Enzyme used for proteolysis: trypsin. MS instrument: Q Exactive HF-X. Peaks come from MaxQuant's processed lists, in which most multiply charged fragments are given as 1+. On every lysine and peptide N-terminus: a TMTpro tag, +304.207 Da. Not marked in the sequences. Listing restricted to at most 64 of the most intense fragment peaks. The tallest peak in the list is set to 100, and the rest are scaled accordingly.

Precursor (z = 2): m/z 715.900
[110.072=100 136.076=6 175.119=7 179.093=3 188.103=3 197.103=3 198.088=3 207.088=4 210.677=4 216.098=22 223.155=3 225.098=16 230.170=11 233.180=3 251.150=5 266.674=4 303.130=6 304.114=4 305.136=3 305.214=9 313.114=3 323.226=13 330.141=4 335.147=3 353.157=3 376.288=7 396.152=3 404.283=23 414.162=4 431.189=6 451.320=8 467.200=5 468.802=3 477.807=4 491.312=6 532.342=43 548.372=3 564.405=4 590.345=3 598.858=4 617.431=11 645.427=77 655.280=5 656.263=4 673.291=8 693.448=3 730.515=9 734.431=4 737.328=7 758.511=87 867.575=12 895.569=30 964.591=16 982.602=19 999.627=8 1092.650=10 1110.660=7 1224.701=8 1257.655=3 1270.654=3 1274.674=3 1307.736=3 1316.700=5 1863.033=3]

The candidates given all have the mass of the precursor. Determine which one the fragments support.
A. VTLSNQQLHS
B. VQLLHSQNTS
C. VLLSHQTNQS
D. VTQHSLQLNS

Answer: B

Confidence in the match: confident, 99%
Assignments: 673.291 y6 | 404.283 b1 | 532.342 b2 | 645.427 b3 | 758.511 b4 | 895.569 b5 | 982.602 b6 | 1110.660 b7 | 1224.701 b8 | 303.130 y3-H2O | 304.114 y3-NH3 | 431.189 y4-H2O | 655.280 y6-H2O | 656.263 y6-NH3 | 964.591 b6-H2O | 1092.650 b7-H2O | 1307.736 b9-H2O | 376.288 a1 | 617.431 a3 | 730.515 a4 | 867.575 a5 | 188.103 internal SQ-CO | 197.103 internal HS-CO | 198.088 internal SQ-H2O | 207.088 internal HS-H2O | 216.098 internal SQ | 223.155 internal LH-CO | 225.098 internal HS | 251.150 internal LH | 330.141 internal SQN | 335.147 internal HSQ-H2O | 353.157 internal HSQ | 467.200 internal HSQN | 110.072 imm H | 305.214 intact tag